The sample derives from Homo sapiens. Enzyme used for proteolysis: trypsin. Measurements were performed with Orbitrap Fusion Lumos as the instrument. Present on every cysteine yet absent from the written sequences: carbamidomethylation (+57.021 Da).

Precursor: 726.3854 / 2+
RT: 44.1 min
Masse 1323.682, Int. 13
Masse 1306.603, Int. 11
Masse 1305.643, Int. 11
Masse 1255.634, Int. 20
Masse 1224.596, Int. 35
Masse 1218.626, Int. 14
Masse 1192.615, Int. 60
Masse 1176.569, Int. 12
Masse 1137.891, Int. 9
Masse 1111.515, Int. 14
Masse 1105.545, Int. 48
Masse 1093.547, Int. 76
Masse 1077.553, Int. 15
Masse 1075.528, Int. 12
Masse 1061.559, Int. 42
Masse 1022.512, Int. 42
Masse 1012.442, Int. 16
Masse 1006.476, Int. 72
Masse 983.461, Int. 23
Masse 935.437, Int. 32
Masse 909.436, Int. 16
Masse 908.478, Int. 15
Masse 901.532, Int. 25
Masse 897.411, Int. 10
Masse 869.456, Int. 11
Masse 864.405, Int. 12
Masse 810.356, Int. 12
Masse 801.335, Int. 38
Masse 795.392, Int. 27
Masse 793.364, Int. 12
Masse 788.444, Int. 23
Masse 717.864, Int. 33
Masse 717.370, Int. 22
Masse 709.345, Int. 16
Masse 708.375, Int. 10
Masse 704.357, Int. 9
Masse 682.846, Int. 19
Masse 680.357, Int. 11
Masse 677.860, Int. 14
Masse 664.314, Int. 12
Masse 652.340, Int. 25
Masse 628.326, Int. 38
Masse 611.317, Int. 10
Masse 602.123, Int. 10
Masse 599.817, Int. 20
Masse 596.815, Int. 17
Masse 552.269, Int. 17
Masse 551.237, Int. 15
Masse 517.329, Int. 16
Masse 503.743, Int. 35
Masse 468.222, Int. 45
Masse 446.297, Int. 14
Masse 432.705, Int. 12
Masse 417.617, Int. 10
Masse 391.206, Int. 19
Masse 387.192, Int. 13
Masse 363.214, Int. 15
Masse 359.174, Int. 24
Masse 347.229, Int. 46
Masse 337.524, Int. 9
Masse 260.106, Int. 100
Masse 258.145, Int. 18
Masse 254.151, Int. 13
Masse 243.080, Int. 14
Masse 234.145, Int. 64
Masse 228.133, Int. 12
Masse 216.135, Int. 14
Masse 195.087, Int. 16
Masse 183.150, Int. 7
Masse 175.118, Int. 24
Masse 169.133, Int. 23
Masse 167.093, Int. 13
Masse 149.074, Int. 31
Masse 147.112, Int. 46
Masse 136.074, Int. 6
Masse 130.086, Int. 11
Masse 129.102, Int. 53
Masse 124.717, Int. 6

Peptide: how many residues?
It has 14 residues.

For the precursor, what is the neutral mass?
The neutral mass is 1450.756 Da, from (m/z − 1.00728) × 2.

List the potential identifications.
PVGHCLEAAAVLSK
Posterior probability: 99%

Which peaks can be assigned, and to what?
1006.48 [b_10], 234.15 [y_2], 129.10 [y_1-H2O], 1105.55 [b_11], 147.11 [y_1], 347.23 [y_3], 468.22 [b_9++], 1061.56 [y_10], 628.33 [y_12++], 503.74 [b_10++], 717.86 [parent-NH3++], 935.44 [b_9], 901.53 [y_9], 788.44 [y_8], 169.13 [a_2], 717.37 [parent-H2O++], 599.82 [y_11++], 1255.63 [y_12], 391.21 [b_4], 517.33 [y_5], 195.09 [int GH], 551.24 [b_5], 363.21 [a_4], 1077.55 [a_11], 216.14 [y_2-H2O], 677.86 [y_13++], 446.30 [y_4], 1218.63 [b_12], 167.09 [int GH-CO], 254.15 [b_3], 664.31 [b_6], 864.41 [b_8], 793.36 [b_7], 432.71 [b_8++], 1305.64 [b_13], 130.09 [y_1-NH3]

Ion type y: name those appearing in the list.
y1, y2, y3, y4, y5, y8, y9, y10, y11, y12 and y13.